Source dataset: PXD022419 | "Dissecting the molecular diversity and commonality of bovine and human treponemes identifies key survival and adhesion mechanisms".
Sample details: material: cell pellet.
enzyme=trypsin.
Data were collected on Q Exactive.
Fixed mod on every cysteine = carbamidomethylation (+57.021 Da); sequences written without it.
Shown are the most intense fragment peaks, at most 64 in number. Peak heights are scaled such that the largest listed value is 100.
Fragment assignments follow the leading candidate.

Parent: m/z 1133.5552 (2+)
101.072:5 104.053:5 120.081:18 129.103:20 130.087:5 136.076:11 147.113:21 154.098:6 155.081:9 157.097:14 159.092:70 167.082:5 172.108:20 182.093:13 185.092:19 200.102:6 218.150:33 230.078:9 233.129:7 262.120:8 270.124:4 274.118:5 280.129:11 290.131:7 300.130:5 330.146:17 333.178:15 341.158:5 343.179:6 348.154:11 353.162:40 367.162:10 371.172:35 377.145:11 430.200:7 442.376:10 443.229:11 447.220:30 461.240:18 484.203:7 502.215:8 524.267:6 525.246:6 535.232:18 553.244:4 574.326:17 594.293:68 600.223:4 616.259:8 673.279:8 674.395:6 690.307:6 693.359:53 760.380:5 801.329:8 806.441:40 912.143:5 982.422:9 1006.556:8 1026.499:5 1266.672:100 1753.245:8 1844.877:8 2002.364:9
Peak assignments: a1 (101.072); immonium M (104.053); immonium F (120.081); y1-H2O (129.103); y1-NH3 (130.087); immonium Y (136.076); y1 (147.113); internal PS-CO (157.097); immonium W (159.092); internal PS-H2O (167.082); a2 (172.108); b2-H2O (182.093); internal PS (185.092); b2 (200.102); y2 (218.150); internal ND (230.078); internal FN (262.120); internal SW (274.118); b3-NH3 (280.129); internal NGQ (300.130); internal PYS-H2O (330.146); y3 (333.178); internal PYS (348.154); internal PSW-H2O (353.162); b4-NH3 (367.162); internal PSW (371.172); internal FND (377.145); y4 (447.220); internal PYSI (461.240); internal PSWM (502.215); b5-NH3 (553.244); internal PYSII (574.326); y5 (594.293); internal PSWMN (616.259); internal PSWMNG (673.279); y6 (693.359); y7 (806.441); b9-H2O (982.422); y9 (1006.556); y11 (1266.672)
Ranked matches:
* QAPSWMNGQPYSIIVFNDAK, 99%
Formula: C103H152N26O30S; Calculated monoisotopic mass: 2265.0888 Da; Backbone bonds with an ion: 10 of 19; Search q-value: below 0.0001; Neutral mass: 2265.096 Da